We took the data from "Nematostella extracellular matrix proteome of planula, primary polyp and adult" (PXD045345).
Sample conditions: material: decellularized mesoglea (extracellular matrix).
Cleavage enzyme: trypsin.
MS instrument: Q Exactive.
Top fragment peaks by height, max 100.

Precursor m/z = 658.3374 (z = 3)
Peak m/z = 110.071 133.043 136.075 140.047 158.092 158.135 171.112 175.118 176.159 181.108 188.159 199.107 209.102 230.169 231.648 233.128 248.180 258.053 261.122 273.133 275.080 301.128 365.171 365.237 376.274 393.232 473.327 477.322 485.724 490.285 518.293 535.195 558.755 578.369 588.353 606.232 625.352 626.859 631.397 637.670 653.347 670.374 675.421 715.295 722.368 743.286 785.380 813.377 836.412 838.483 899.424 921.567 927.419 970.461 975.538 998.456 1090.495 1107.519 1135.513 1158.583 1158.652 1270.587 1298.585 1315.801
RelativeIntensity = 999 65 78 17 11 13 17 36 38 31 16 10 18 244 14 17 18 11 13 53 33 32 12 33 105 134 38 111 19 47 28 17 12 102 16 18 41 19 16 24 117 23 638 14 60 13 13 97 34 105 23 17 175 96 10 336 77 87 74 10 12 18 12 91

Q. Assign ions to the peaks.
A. 110.07 -> imm H, 133.04 -> imm C(cam), 136.08 -> imm Y, 171.11 -> PT-CO internal, 181.11 -> AH-CO internal, 199.11 -> PT internal, 209.10 -> AH internal, 230.17 -> whole tag, 233.13 -> PY-CO internal, 261.12 -> PY internal, 273.13 -> HY-CO internal, 275.08 -> C[+57.0215]N internal, 301.13 -> HY internal, 365.24 -> a1, 376.27 -> y1, 393.23 -> b1, 477.32 -> y2, 490.29 -> b2, 535.20 -> PYC[+57.0215]N internal, 578.37 -> y3, 606.23 -> PYC[+57.0215]NA internal, 625.35 -> a3, 653.35 -> b3, 675.42 -> y4, 743.29 -> PYC[+57.0215]NAH internal, 785.38 -> a4, 813.38 -> b4, 838.48 -> y5, 899.42 -> a5, 927.42 -> b5, 970.46 -> a6, 975.54 -> y6, 998.46 -> b6, 1107.52 -> a7, 1135.51 -> b7, 1270.59 -> a8, 1298.59 -> b8

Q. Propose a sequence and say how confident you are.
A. [+229.1629]-YPYC[+57.0215]NAHYPTTK[+229.1629]
Probability correct: 99%